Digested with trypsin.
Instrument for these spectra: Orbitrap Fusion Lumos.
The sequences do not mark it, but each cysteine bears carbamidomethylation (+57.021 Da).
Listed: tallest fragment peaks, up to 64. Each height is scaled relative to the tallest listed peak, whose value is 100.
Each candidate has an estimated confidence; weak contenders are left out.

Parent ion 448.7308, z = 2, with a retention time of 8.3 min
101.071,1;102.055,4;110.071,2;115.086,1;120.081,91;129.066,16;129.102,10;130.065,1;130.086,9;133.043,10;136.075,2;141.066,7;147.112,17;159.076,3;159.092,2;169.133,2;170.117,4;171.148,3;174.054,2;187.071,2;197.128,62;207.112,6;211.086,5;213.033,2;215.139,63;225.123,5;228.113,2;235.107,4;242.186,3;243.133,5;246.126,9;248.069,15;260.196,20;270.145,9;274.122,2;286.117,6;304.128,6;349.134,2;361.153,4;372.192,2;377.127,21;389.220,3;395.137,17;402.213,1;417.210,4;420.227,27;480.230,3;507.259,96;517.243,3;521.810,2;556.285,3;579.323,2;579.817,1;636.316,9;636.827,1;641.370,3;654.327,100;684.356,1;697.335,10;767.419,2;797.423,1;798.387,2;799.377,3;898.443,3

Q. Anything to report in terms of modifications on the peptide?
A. Modifications to report: none.

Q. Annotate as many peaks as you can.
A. 147.112 -> y1 | 260.196 -> y2 | 420.227 -> y3 | 507.259 -> y4 | 654.327 -> y5 | 243.133 -> b2 | 129.102 -> y1-H2O | 130.086 -> y1-NH3 | 242.186 -> y2-H2O | 402.213 -> y3-H2O | 636.316 -> y5-H2O | 225.123 -> b2-H2O | 372.192 -> b3-H2O | 102.055 -> a1 | 215.139 -> a2 | 207.112 -> FS-CO internal | 235.107 -> FS internal | 246.126 -> CI-CO internal | 248.069 -> SC internal | 274.122 -> CI internal | 361.153 -> SCI internal | 377.127 -> FSC-H2O internal | 395.137 -> FSC internal | 120.081 -> immonium F | 133.043 -> immonium C(cam)

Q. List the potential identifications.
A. EIFSCIK (prob. 0.99)

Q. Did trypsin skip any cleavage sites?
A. It has none.

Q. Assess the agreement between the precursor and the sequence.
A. The computed m/z is 448.7309; the error is therefore -0.3 ppm.

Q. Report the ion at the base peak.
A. That's y5 at m/z 654.327, in other words the last 5 residues (FSCIK), charge 1+.

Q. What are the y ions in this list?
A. y1, y2, y3, y4 and y5.